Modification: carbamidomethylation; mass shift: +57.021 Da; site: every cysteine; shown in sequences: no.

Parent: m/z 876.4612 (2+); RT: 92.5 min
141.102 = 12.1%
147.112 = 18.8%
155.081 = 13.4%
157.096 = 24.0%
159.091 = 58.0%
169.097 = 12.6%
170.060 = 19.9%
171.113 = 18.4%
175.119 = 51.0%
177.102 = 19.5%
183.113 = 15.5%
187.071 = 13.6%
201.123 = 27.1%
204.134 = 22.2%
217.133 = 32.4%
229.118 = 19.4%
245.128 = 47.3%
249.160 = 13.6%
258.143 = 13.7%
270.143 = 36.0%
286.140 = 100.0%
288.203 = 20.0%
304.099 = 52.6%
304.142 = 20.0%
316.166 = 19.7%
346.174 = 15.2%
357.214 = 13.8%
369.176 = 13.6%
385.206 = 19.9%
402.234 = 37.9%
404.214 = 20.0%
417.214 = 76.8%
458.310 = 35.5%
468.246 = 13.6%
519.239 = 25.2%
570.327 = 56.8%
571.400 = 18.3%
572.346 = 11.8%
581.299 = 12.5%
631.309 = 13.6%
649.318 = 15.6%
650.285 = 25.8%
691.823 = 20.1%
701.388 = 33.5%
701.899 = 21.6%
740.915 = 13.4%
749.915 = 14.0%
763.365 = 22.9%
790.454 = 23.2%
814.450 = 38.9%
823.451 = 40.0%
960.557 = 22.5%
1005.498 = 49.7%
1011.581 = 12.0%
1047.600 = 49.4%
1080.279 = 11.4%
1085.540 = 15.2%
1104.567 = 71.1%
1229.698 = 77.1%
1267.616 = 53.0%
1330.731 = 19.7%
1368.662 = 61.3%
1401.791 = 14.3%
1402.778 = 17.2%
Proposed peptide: (+42.01)-FPAM(+15.99)SLSGLFANAVLR
ID confidence: 0.90
Competing matches: none
Share of listed intensity explained: 17% | Observed mass: 1750.908 Da | Residues the ladder does not order: F1-L6, G8-L9, F10-A11, A13-V14
Explained peaks:
141.102 = 12.1% "?"
147.112 = 18.8% "?"
155.081 = 13.4% "?"
157.096 = 24.0% "?"
159.091 = 58.0% "?"
169.097 = 12.6% "?"
170.060 = 19.9% "?"
171.113 = 18.4% "?"
175.119 = 51.0% "y1"
177.102 = 19.5% "?"
183.113 = 15.5% "?"
187.071 = 13.6% "?"
201.123 = 27.1% "?"
204.134 = 22.2% "?"
217.133 = 32.4% "?"
229.118 = 19.4% "?"
245.128 = 47.3% "?"
249.160 = 13.6% "?"
258.143 = 13.7% "?"
270.143 = 36.0% "?"
286.140 = 100.0% "?"
288.203 = 20.0% "y2"
304.099 = 52.6% "?"
304.142 = 20.0% "?"
316.166 = 19.7% "?"
346.174 = 15.2% "?"
357.214 = 13.8% "?"
369.176 = 13.6% "?"
385.206 = 19.9% "?"
402.234 = 37.9% "?"
404.214 = 20.0% "?"
417.214 = 76.8% "?"
458.310 = 35.5% "y4"
468.246 = 13.6% "?"
519.239 = 25.2% "?"
570.327 = 56.8% "?"
571.400 = 18.3% "?"
572.346 = 11.8% "y5"
581.299 = 12.5% "?"
631.309 = 13.6% "?"
649.318 = 15.6% "?"
650.285 = 25.8% "?"
691.823 = 20.1% "?"
701.388 = 33.5% "?"
701.899 = 21.6% "?"
740.915 = 13.4% "?"
749.915 = 14.0% "?"
763.365 = 22.9% "?"
790.454 = 23.2% "y7"
814.450 = 38.9% "?"
823.451 = 40.0% "?"
960.557 = 22.5% "y9"
1005.498 = 49.7% "?"
1011.581 = 12.0% "?"
1047.600 = 49.4% "y10"
1080.279 = 11.4% "?"
1085.540 = 15.2% "?"
1104.567 = 71.1% "?"
1229.698 = 77.1% "y12-18"
1267.616 = 53.0% "?"
1330.731 = 19.7% "?"
1368.662 = 61.3% "?"
1401.791 = 14.3% "y14-64"
1402.778 = 17.2% "?"
Likely interfering peptide: VGEVTYVELLMDAEGK, charge 2, m/z 876.94; its peaks: 147.112 [y1] | 157.096 [b2] | 204.134 [y2] | 286.140 [b3] | 385.206 [b4] | 404.214 [y4] | 519.239 [y5] | 649.318 [b6] | 650.285 [y6] | 763.365 [y7] | 1005.498 [y9] | 1104.567 [y10] | 1267.616 [y11] | 1368.662 [y12]

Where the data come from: Species of origin: Bos taurus. The study asks how an enhanced plane of nutrition in early life affects the anterior pituitary proteome of heifer calves. Calves were fed a high or moderate plane of nutrition from 3 to 21 weeks of age. Anterior pituitary tissue was then harvested for label-free proteomics. Enzymatic digestion was performed using trypsin. Run on Q Exactive HF, fragmented with HCD.